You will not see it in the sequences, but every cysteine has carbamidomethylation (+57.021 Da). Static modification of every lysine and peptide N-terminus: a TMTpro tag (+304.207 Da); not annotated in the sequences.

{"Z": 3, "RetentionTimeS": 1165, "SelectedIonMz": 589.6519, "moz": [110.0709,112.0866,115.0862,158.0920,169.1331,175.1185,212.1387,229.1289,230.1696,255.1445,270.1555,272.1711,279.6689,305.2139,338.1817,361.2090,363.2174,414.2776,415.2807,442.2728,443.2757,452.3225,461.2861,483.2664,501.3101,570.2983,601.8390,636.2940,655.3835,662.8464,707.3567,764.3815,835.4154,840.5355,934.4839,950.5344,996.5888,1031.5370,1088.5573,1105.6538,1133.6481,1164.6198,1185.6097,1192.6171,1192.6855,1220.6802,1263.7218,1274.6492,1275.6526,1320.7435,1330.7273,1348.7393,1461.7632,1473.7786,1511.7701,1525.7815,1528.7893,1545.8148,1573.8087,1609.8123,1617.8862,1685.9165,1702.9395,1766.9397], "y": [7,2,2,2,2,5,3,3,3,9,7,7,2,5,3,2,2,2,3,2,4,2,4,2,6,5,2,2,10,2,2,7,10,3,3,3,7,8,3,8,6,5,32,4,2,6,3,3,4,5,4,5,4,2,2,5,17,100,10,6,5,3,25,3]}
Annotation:
y1+ +R 175.1185
y2+ +P 272.1711
b8+ 996.5888
b9+ +H 1133.6481
b10+ +S 1220.6802
b11+ +Q 1348.7393
y1-NH3+ 158.0920
y2-NH3+ 255.1445
y4-CH4SO+ 483.2664
y5-CH4SO+ 570.2983
y6-CH4SO+ 707.3567
y7-CH4SO+ 764.3815
y8-CH4SO+ 835.4154
y9-CH4SO+ 934.4839
y10-CH4SO+ 1031.5370
y11-CH4SO+ 1088.5573
y12-CH4SO+ 1185.6097
b2-NH3+ 501.3101
b4-NH3+ 655.3835
b7-H2O++ 461.2861
b10-H2O++ 601.8390
b11-H2O+ 1330.7273
a9+ 1105.6538
a10+ 1192.6855
a11+ 1320.7435
precursor+ 1766.9397
immonium H 110.0709
immonium R-NH3 112.0866
intact tag 305.2139
Ranking:
1. GRPGPVAGHSQM[+15.9949]PR [0.90]
Modifications: oxidation on M12
Precursor error: +0.5 ppm
Share of listed intensity explained: 41%
Bond coverage: 6 of 13
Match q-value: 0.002
Protein match: Protein transport protein Sec31A (Sec31a, Q3UPL0)
Residues: 811-824
Taxon: Mus musculus
Observed mass: 1765.934 Da
Order not shown by the fragments: G1-G8

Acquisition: The specimen is from Mus musculus. Sample conditions: material: chondrocytes; extract: total protein (unenriched); fraction: 09. The peptides come from proteins digested with trypsin. Data were collected on Orbitrap Fusion Lumos.